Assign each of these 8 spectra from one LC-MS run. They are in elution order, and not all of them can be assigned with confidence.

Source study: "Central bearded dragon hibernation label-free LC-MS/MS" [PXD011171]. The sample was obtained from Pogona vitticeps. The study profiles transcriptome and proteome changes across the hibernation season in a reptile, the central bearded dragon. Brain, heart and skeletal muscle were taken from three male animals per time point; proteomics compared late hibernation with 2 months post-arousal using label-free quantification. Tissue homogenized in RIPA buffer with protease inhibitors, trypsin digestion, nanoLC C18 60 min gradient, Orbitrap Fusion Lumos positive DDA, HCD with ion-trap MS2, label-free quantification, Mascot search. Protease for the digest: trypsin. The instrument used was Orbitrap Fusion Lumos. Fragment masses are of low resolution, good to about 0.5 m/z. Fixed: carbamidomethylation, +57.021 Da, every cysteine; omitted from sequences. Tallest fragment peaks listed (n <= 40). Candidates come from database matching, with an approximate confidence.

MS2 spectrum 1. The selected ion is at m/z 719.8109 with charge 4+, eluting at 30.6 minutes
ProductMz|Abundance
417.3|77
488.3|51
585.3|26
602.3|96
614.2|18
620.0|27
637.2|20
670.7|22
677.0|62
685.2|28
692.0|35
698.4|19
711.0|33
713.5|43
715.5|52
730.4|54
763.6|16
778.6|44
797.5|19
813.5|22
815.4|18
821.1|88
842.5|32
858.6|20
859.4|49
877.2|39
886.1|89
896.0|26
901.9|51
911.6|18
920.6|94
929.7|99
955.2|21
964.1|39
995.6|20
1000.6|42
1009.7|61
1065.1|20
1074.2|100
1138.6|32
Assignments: y4+ 417.3, y5+ +A 488.3, y6+ +N 602.3, y7+ +Q 730.4, y8+ +E 859.4, y25+++ 858.6, b16++ 778.6, b18++ +SQ 886.1, b19++ +S 929.7, b19+++ 620.0, b20++ +C 1009.7, b21++ +E 1074.2, b24+++ +QNA 821.1, y6-NH3+ 585.3, b21-H2O++ 1065.1, parent-H2O++++ 715.5
Assignment: SSESGRQESGGEGHGLSQSCEQNAGGQR, probability 0.90
Modified residues: only the fixed ones | Formula: C108H174N42O49S | Theoretical neutral mass: 2875.2136 Da | Measured neutral mass: 2875.214 Da

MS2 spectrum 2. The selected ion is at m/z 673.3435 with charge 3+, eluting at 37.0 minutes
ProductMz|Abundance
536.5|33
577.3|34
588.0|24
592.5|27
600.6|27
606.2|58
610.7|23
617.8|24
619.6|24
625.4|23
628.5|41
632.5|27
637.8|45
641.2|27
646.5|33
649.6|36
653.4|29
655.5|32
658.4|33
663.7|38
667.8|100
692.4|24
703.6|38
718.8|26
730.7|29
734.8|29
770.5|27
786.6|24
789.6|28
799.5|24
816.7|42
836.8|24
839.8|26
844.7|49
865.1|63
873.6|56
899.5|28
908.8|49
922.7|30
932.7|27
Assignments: y13++ 703.6, b19++ 922.7, b8-H2O+ 692.4, y7+ or y16++ 873.6
Assignment: GGASPSRPSSSSSFQVARPR, probability 0.60; else another sequence or form, probability 0.40
Measured neutral mass: 2017.009 Da

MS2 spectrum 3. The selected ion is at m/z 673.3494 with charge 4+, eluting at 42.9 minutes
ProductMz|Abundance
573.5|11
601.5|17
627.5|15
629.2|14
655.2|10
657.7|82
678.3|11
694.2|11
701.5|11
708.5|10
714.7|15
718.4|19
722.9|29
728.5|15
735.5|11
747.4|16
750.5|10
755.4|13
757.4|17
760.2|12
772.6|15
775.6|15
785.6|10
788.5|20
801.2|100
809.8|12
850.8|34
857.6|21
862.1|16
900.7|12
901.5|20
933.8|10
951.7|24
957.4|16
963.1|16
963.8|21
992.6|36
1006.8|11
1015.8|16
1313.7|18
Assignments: y9+ 992.6, y12+ +PSH 1313.7, y12++ 657.7, y14++ +SI 757.4, y15++ +S 801.2, y16++ +V 850.8, y17++ +T 901.5, y18++ +T 951.7, y19++ +Q 1015.8, y6-NH3+ 678.3, b16-H2O++ 772.6
Assignment: SSSVATQQTTVSSIPSHPSIAGKTYR, probability 0.90
Modified residues: none | Formula: C114H188N34O41 | Theoretical neutral mass: 2689.3671 Da | Measured neutral mass: 2689.368 Da

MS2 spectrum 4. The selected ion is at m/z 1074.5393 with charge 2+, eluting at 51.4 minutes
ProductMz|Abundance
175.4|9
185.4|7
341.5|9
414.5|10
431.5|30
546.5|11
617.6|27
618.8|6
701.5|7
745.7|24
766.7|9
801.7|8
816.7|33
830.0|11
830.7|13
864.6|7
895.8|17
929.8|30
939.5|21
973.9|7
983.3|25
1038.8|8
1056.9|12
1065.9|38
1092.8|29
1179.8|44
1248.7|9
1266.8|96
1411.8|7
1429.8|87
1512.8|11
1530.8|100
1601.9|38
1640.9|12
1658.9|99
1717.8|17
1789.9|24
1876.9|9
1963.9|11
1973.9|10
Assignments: y1+ +R 175.4, y3+ +QK 431.5, y4+ +D 546.5, y5+ +A 617.6, y6+ +K 745.7, y7+ +A 816.7, y8+ +L 929.8, y9+ +Y 1092.8, y10+ +S 1179.8, y11+ +S 1266.8, y12+ +Y 1429.8, y13+ +T 1530.8, y14+ +A 1601.9, y14++ 801.7, y15+ +G 1658.9, y15++ 830.0, y16+ +M 1789.9, y16++ 895.8, y17+ +S 1876.9, y18+ +S 1963.9, b2+ +AL 185.4, b17+ 1717.8, b19+ +QK 1973.9, y3-NH3+ 414.5, y11-H2O+ 1248.7, y12-H2O+ 1411.8, y13-H2O+ 1512.8, y15-H2O+ 1640.9, y18-H2O++ 973.9, b4-H2O+ 341.5, b8-H2O+ 701.5, b9-H2O+ 864.6, parent-H2O++ 1065.9, y5+ iso1 618.8
Assignment: ALSSMGATYSSYLAKADQKR, probability 0.99
Modified residues: none | Formula: C92H150N26O31S | Theoretical neutral mass: 2147.0681 Da | Measured neutral mass: 2147.064 Da

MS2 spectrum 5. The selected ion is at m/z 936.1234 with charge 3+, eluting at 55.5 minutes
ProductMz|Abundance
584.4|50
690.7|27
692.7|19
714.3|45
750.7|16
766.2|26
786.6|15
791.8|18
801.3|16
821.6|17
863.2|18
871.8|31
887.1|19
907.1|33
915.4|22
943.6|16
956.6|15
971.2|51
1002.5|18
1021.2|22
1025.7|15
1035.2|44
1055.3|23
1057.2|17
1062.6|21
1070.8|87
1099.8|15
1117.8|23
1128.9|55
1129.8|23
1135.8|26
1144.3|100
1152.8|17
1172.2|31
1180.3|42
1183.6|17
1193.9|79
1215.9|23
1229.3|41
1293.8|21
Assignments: b5+ 584.4, b8+ +PSF 915.4, b9+ +S 1002.5, b12++ +PQR 692.7, b13++ +F 766.2, b15++ +PN 871.8, b16++ +A 907.1, b17++ +Q 971.2, b18++ +Q 1035.2, b18+++ 690.7, b19++ +A 1070.8, b19+++ 714.3, b20++ +F 1144.3, b21++ +V 1193.9, b22++ +A 1229.3, b23++ +E 1293.8
Assignment: RLQADPSFSPQRFPNAQQAFVAEDS, probability 0.99
Modified residues: none | Formula: C123H184N36O40 | Theoretical neutral mass: 2805.3471 Da | Measured neutral mass: 2805.348 Da

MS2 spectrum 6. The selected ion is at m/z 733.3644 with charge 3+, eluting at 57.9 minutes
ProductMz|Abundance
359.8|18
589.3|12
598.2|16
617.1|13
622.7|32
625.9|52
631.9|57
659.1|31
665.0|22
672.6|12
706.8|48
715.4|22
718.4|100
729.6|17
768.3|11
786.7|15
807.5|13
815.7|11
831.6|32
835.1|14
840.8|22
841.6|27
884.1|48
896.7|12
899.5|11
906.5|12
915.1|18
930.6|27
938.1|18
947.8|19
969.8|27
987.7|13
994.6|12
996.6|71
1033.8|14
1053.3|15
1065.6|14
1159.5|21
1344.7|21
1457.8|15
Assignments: y7+ 899.5, y8+ +P 996.6, y9+ +Y 1159.5, y11+ +GK 1344.7, y12+ +L 1457.8, y12++ 729.6, y15++ +PVI 884.1, y17++ +GN 969.8, y6-NH3+ 768.3, b15-H2O++ 815.7
Assignment: MEGNPVILGKYPNAYMCLK, probability 0.99
Modified residues: only the fixed ones | Formula: C98H156N24O27S3 | Theoretical neutral mass: 2197.0734 Da | Measured neutral mass: 2197.071 Da

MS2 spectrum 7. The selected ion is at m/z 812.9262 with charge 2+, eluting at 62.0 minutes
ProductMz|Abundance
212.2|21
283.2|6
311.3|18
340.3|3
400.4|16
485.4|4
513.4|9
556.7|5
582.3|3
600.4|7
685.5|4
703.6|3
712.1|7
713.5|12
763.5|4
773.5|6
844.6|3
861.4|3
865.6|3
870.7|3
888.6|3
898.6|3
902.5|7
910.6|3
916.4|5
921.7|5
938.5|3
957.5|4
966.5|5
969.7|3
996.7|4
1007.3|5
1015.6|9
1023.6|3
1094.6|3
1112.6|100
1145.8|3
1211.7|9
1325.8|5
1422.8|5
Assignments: y4+ 400.4, y5+ +L 513.4, y7+ +ME 773.5, y8+ +E 902.5, y9+ +L 1015.6, y10+ +P 1112.6, y11+ +V 1211.7, y12+ +N 1325.8, y13+ +P 1422.8, y13++ 712.1, b9-NH3+ 966.5, a5+ 485.4, a6+ 582.3
Assignment: MAPNVPLEMELPGVK, probability 0.99
Modified residues: none | Formula: C72H121N17O21S2 | Theoretical neutral mass: 1623.8364 Da | Measured neutral mass: 1623.838 Da

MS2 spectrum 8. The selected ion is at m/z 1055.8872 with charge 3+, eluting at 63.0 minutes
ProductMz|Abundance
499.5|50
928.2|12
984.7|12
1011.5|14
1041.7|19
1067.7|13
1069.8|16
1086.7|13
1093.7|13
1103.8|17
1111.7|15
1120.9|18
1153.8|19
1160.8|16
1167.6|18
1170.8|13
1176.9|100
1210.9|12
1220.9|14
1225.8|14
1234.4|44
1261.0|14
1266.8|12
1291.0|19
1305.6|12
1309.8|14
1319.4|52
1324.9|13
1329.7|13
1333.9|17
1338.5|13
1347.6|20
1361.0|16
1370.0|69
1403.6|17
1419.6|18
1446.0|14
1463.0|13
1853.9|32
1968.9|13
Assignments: y5+ 499.5, y10+ 1086.7, y21++ 1176.9, y22++ +D 1234.4, y23++ +I 1291.0, y24++ +G 1319.4, y25++ +T 1370.0, y26++ +V 1419.6, y27++ +S 1463.0, b12+ 1153.8, y21-H2O++ 1167.6, y25-H2O++ 1361.0
Assignment: LGASVTGIDPLEENIRTAELHTSFDPALAK, probability 0.90
Modified residues: none | Formula: C139H225N37O47 | Theoretical neutral mass: 3164.6354 Da | Measured neutral mass: 3164.640 Da